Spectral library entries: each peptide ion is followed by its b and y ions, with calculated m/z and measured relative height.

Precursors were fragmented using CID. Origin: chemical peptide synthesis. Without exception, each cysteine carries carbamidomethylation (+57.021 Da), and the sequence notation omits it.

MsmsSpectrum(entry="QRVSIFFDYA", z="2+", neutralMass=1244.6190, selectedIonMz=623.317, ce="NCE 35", peak_list=[(578.793, 999, "b9++"), (993.515, 487, "b8"), (497.261, 391, "b8++"), (878.488, 300, "b7"), (584.352, 287, "b5"), (731.420, 237, "b6"), (662.282, 192, "y5"), (253.118, 171, "y2"), (515.214, 165, "y4"), (368.145, 65, "y3"), (471.267, 44, "b4"), (285.167, 36, "b2"), (862.398, 34, "y7"), (961.467, 33, "y8"), (775.366, 26, "y6"), (384.235, 22, "b3"), (439.748, 16, "b7++"), (559.287, 10, "y9++"), (1156.579, 3, "b9"), (366.214, 2, "b6++"), (1117.568, 1, "y9")])

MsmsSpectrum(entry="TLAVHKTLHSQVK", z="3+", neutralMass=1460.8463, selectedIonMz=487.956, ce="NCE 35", peak_list=[(624.365, 999, "y11++"), (539.312, 184, "y9++"), (215.139, 89, "b2"), (588.846, 79, "y10++"), (461.272, 47, "y4"), (658.378, 42, "b12++"), (470.782, 41, "y8++"), (286.176, 35, "b3"), (598.331, 34, "y5"), (680.907, 29, "y12++"), (812.462, 25, "y7"), (650.398, 25, "b6"), (299.669, 18, "y5++"), (432.769, 16, "b8++"), (501.298, 14, "b9++"), (522.303, 13, "b5"), (608.844, 13, "b11++"), (385.245, 11, "b4"), (940.557, 11, "y8"), (711.415, 9, "y6"), (406.735, 8, "y7++"), (374.240, 7, "y3"), (356.211, 6, "y6++"), (246.181, 5, "y2"), (544.814, 4, "b10++"), (147.113, 4, "y1"), (864.530, 3, "b8"), (376.227, 3, "b7++"), (751.446, 2, "b7"), (231.140, 2, "y4++"), (325.703, 2, "b6++"), (1077.616, 1, "y9"), (1088.621, 1, "b10"), (261.655, 1, "b5++"), (1001.589, 1, "b9")])

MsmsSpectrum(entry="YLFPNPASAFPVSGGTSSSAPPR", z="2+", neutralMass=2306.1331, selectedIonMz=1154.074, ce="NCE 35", peak_list=[(1199.601, 999, "y13"), (942.466, 673, "y20++"), (1016.000, 626, "y21++"), (1346.670, 389, "y14"), (1108.546, 305, "b10"), (1672.829, 254, "y18"), (1003.480, 188, "y11"), (1504.739, 182, "y16"), (1417.707, 154, "y15"), (836.918, 127, "y18++"), (961.478, 109, "b9"), (916.448, 109, "y10"), (1938.923, 99, "b20"), (369.224, 75, "y3"), (1304.667, 72, "b12"), (803.409, 56, "b7"), (1883.925, 54, "y20"), (1505.742, 53, "b15"), (701.358, 41, "y7"), (635.319, 34, "b5"), (1391.699, 29, "b13"), (1102.549, 29, "y12"), (859.427, 28, "y9"), (890.441, 27, "b8"), (802.405, 26, "y8"), (1786.872, 23, "y19"), (614.326, 23, "y6"), (527.294, 23, "y5"), (893.940, 20, "y19++"), (1606.790, 17, "b16"), (1575.776, 17, "y17"), (521.276, 16, "b4"), (1072.542, 16, "y22++"), (424.223, 14, "b3"), (1693.822, 13, "b17"), (440.262, 13, "y4"), (1448.721, 9, "b14"), (673.839, 8, "y14++"), (709.357, 8, "y15++"), (1780.854, 7, "b18"), (732.372, 7, "b6"), (1867.886, 6, "b19"), (788.392, 5, "y17++"), (600.304, 5, "y13++"), (502.244, 4, "y11++"), (551.778, 4, "y12++"), (1205.599, 4, "b11")])

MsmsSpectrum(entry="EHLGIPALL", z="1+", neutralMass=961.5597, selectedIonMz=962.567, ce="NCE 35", peak_list=[(550.298, 999, "b5"), (831.472, 542, "b8"), (413.276, 237, "y4"), (718.388, 136, "b7"), (437.214, 124, "b4"), (696.465, 94, "y7"), (380.193, 60, "b3"), (833.524, 29, "y8"), (583.381, 23, "y6"), (526.360, 20, "y5"), (647.351, 20, "b6"), (316.223, 5, "y3"), (267.109, 1, "b2")])

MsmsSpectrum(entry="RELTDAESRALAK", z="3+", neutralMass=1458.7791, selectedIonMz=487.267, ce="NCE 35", peak_list=[(423.246, 999, "y8++"), (657.344, 758, "b12++"), (615.310, 585, "b5"), (323.206, 447, "y6++"), (621.826, 298, "b11++"), (815.389, 180, "b7"), (565.283, 82, "b10++"), (645.404, 70, "y6"), (529.765, 70, "b9++"), (686.347, 62, "b6"), (147.113, 42, "y1"), (218.150, 41, "y2"), (500.283, 37, "b4"), (652.346, 32, "y12++"), (399.235, 32, "b3"), (402.271, 29, "y4"), (200.121, 26, "b3++"), (774.447, 24, "y7"), (587.825, 18, "y11++"), (387.727, 18, "y7++"), (286.151, 15, "b2"), (558.372, 13, "y5"), (331.234, 10, "y3"), (845.484, 10, "y8"), (408.198, 9, "b7++"), (531.283, 8, "y10++"), (480.759, 8, "y9++"), (343.677, 6, "b6++"), (960.511, 4, "y9"), (308.158, 4, "b5++"), (1061.559, 2, "y10"), (279.690, 2, "y5++"), (250.645, 2, "b4++"), (166.121, 2, "y3++"), (902.421, 1, "b8"), (1174.643, 1, "y11"), (1129.560, 1, "b10"), (1058.522, 1, "b9"), (1242.644, 1, "b11"), (1303.685, 1, "y12")])

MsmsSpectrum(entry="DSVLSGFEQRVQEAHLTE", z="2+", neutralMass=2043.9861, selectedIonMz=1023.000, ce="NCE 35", peak_list=[(842.408, 999, "b15++"), (898.950, 948, "b16++"), (949.474, 566, "b17++"), (1546.750, 382, "b14"), (965.487, 339, "y17++"), (1475.713, 173, "b13"), (1346.670, 150, "b12"), (499.251, 118, "y4"), (1218.611, 108, "b11"), (872.437, 86, "y15++"), (815.895, 84, "y14++"), (926.458, 79, "y8"), (1119.543, 70, "b10"), (570.288, 69, "y5"), (1210.617, 61, "y10"), (1339.660, 55, "y11"), (699.331, 52, "y6"), (1082.559, 52, "y9"), (827.389, 49, "y7"), (1630.782, 48, "y14"), (738.360, 48, "b13++"), (772.379, 47, "y13++"), (1543.750, 39, "y13"), (835.383, 33, "b8"), (773.878, 28, "b14++"), (921.971, 19, "y16++"), (1683.808, 17, "b15"), (963.442, 17, "b9"), (1486.729, 15, "y12"), (502.251, 13, "b5"), (706.341, 13, "b7"), (670.334, 10, "y11++"), (560.275, 9, "b10++"), (415.219, 9, "b4"), (559.272, 8, "b6"), (605.812, 6, "y10++"), (673.839, 6, "b12++"), (302.135, 6, "b3"), (609.809, 4, "b11++"), (1743.866, 4, "y15"), (362.192, 3, "y3"), (1796.893, 1, "b16")])

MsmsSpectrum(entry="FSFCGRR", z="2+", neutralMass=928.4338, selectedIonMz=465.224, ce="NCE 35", peak_list=[(755.329, 999, "b6"), (175.119, 892, "y1"), (348.174, 780, "y5++"), (391.690, 708, "y6++"), (235.108, 462, "b2"), (388.242, 334, "y3"), (782.373, 299, "y6"), (548.272, 222, "y4"), (378.168, 201, "b6++"), (331.220, 194, "y2"), (274.640, 178, "y4++"), (695.341, 149, "y5"), (542.207, 102, "b4"), (382.176, 92, "b3"), (599.228, 51, "b5")])

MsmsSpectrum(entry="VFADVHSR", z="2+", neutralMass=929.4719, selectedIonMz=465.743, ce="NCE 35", peak_list=[(684.342, 999, "y6"), (416.209, 469, "y7++"), (342.675, 382, "y6++"), (247.144, 288, "b2"), (613.305, 222, "y5"), (399.210, 190, "y3"), (498.278, 141, "y4"), (433.208, 97, "b4"), (262.151, 89, "y2"), (669.336, 77, "b6"), (532.277, 49, "b5"), (831.411, 47, "y7"), (318.181, 45, "b3"), (175.119, 32, "y1"), (756.367, 28, "b7"), (249.643, 23, "y4++"), (307.156, 14, "y5++"), (335.171, 8, "b6++")])

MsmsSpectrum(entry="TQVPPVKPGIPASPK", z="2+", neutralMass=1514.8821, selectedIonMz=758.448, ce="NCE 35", peak_list=[(594.361, 999, "y12++"), (1187.715, 316, "y12"), (643.895, 141, "y13++"), (499.287, 116, "y5"), (766.446, 99, "y8"), (1017.609, 81, "b10"), (1090.662, 79, "y11"), (894.541, 71, "y9"), (685.396, 62, "b14++"), (1272.731, 60, "b13"), (622.356, 52, "b6"), (523.287, 44, "b5"), (230.114, 37, "b2"), (612.372, 37, "y6"), (244.166, 31, "y2"), (545.835, 28, "y11++"), (904.525, 28, "b9"), (636.869, 27, "b13++"), (329.182, 26, "b3"), (847.504, 24, "b8"), (1286.783, 23, "y13"), (426.235, 22, "b4"), (993.609, 21, "y10"), (1369.784, 20, "b14"), (424.255, 17, "b8++"), (593.353, 17, "b12++"), (331.198, 17, "y3"), (669.393, 16, "y7"), (1185.699, 15, "b12"), (1114.662, 12, "b11"), (447.774, 12, "y9++"), (383.727, 10, "y8++"), (497.308, 8, "y10++"), (402.235, 7, "y4"), (335.200, 5, "y7++"), (509.308, 4, "b10++")])

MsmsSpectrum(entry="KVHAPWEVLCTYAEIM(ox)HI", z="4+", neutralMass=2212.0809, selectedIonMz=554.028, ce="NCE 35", peak_list=[(661.340, 999, "b11++"), (742.871, 510, "b12++"), (729.360, 492, "y6"), (662.646, 361, "y16+++"), (658.323, 273, "y5"), (365.230, 189, "b3"), (529.280, 189, "y4"), (778.390, 184, "b13++"), (842.911, 154, "b14++"), (416.196, 92, "y3"), (441.229, 88, "b11+++"), (610.816, 73, "b10++"), (694.669, 65, "b17+++"), (599.971, 57, "b15+++"), (695.669, 56, "y17+++"), (648.983, 53, "b16+++"), (533.319, 48, "b5"), (474.259, 46, "b8++"), (562.277, 46, "b14+++"), (446.715, 35, "y7++"), (269.161, 33, "y2"), (329.665, 28, "y5++"), (892.423, 25, "y7"), (683.331, 25, "y11++"), (265.144, 21, "y4++"), (407.546, 20, "b10+++"), (424.724, 20, "b7++"), (719.399, 12, "b6"), (993.466, 11, "y16++"), (993.471, 11, "y8"), (633.797, 11, "y10++"), (899.453, 8, "b15++"), (577.254, 8, "y9++"), (747.852, 7, "y12++"), (436.267, 7, "b4"), (240.471, 7, "b6+++"), (316.508, 6, "b8+++"), (360.203, 6, "b6++"), (354.203, 4, "b9+++"), (848.441, 4, "b7"), (183.118, 3, "b3++"), (365.184, 3, "y6++"), (283.485, 3, "b7+++"), (228.171, 3, "b2"), (267.163, 3, "b5++"), (947.510, 3, "b8"), (889.418, 2, "y14++"), (178.445, 2, "b5+++"), (1060.594, 1, "b9"), (1153.502, 1, "y9"), (972.971, 1, "b16++"), (218.637, 1, "b4++"), (1266.586, 1, "y10"), (1220.625, 1, "b10")])

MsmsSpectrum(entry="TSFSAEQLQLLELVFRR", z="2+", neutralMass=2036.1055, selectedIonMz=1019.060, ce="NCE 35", peak_list=[(707.930, 999, "y11++"), (690.441, 607, "y5"), (1863.001, 345, "b16"), (925.020, 342, "y15++"), (851.486, 271, "y14++"), (968.536, 207, "y16++"), (807.970, 155, "y13++"), (932.568, 148, "y7"), (992.468, 122, "b9"), (1173.710, 120, "y9"), (772.451, 119, "y12++"), (1045.652, 117, "y8"), (819.484, 109, "y6"), (864.410, 108, "b8"), (587.359, 100, "y9++"), (1105.552, 98, "b10"), (1347.679, 97, "b12"), (751.326, 89, "b7"), (643.901, 85, "y10++"), (1286.794, 75, "y10"), (1218.636, 66, "b11"), (623.267, 65, "b6"), (577.357, 45, "y4"), (1460.763, 43, "b13"), (1543.896, 38, "y12"), (1414.853, 36, "y11"), (478.288, 35, "y3"), (423.187, 33, "b4"), (494.225, 28, "b5"), (523.329, 27, "y8++"), (1559.832, 20, "b14"), (331.220, 19, "y2"), (1614.933, 5, "y13"), (336.155, 3, "b3"), (1706.900, 3, "b15")])

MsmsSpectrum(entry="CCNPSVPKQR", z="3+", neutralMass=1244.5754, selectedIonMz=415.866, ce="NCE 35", peak_list=[(528.325, 999, "y4"), (264.666, 745, "y4++"), (463.264, 503, "y8++"), (406.243, 454, "y7++"), (543.280, 220, "y9++"), (619.196, 170, "b5"), (321.069, 120, "b2"), (431.272, 97, "y3"), (357.716, 90, "y6++"), (303.178, 88, "y2"), (435.112, 88, "b3"), (718.265, 69, "b6"), (627.394, 55, "y5"), (314.200, 54, "y5++"), (175.119, 40, "y1"), (536.239, 31, "b9++"), (532.164, 22, "b4"), (714.426, 15, "y6"), (472.210, 15, "b8++"), (216.140, 12, "y3++"), (811.478, 8, "y7"), (815.317, 2, "b7"), (152.092, 1, "y2++")])

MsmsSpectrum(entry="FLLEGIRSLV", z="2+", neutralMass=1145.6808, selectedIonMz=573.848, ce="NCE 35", peak_list=[(515.308, 999, "b9++"), (886.536, 888, "y8"), (644.409, 768, "y6"), (773.452, 639, "y7"), (261.160, 499, "b2"), (474.303, 469, "y4"), (443.771, 351, "y8++"), (458.766, 321, "b8++"), (916.525, 308, "b8"), (503.286, 272, "b4"), (673.392, 232, "b6"), (829.493, 202, "b7"), (374.244, 179, "b3"), (1029.609, 150, "b9"), (587.388, 137, "y5"), (560.308, 60, "b5"), (415.250, 38, "b7++"), (318.202, 36, "y3"), (500.314, 26, "y9++"), (231.170, 22, "y2"), (999.620, 19, "y9"), (387.229, 3, "y7++"), (322.708, 1, "y6++"), (294.197, 1, "y5++")])

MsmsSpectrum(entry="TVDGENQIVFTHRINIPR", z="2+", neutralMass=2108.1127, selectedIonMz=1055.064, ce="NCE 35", peak_list=[(897.492, 999, "y15++"), (804.460, 138, "y13++"), (612.383, 26, "y5"), (955.006, 20, "y16++"), (905.543, 19, "y7"), (919.481, 19, "b16++"), (1837.956, 16, "b16"), (747.439, 16, "y12++"), (1006.590, 15, "y8"), (862.939, 14, "b15++"), (499.299, 13, "y4"), (1724.871, 11, "b15"), (683.409, 10, "y11++"), (1153.659, 9, "y9"), (626.867, 8, "y10++"), (1252.727, 7, "y10"), (868.981, 7, "y14++"), (1497.745, 7, "b13"), (749.376, 7, "b13++"), (805.918, 7, "b14++"), (968.008, 7, "b17++"), (857.400, 6, "b8"), (385.256, 6, "y3"), (1610.828, 6, "b14"), (744.316, 5, "b7"), (1004.540, 4, "y17++"), (768.484, 4, "y6"), (1935.008, 4, "b17"), (1341.643, 4, "b12"), (956.468, 4, "b9"), (577.333, 3, "y9++"), (1365.811, 3, "y11"), (1793.977, 3, "y15"), (1103.537, 2, "b10"), (502.214, 2, "b5"), (1909.004, 1, "y16"), (616.257, 1, "b6"), (1204.584, 1, "b11"), (671.325, 1, "b12++"), (373.172, 1, "b4"), (1493.870, 1, "y12"), (1736.955, 1, "y14"), (1607.913, 1, "y13"), (316.150, 1, "b3")])